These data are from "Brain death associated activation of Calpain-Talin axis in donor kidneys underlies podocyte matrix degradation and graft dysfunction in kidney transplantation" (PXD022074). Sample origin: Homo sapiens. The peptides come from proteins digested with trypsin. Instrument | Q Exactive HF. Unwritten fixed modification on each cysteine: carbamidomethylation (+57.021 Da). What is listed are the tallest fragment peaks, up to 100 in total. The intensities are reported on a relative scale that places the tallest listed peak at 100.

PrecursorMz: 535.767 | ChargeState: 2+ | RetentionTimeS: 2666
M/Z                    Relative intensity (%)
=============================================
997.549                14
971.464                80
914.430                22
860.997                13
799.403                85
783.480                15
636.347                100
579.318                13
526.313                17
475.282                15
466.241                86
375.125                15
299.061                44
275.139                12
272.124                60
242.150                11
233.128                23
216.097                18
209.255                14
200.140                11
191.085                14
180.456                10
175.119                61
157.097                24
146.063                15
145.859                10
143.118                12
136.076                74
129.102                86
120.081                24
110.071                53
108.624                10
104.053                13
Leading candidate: VGDYGIGFSR
Match probability: 99%
Alternatives: none in contention
Modified residues: none
Monoisotopic mass: 1069.5193 Da
Measured neutral mass: 1069.519 Da
Assigned peaks: y(1)+ = 175.119, y(4)+ = 466.241, y(5)+ = 579.318, y(6)+ = 636.347, y(7)+ = 799.403, y(8)+ = 914.430, y(9)+ = 971.464, b(2)+ = 157.097, b(3)+ = 272.124, a(2)+ = 129.102, imm. F = 120.081, imm. Y = 136.076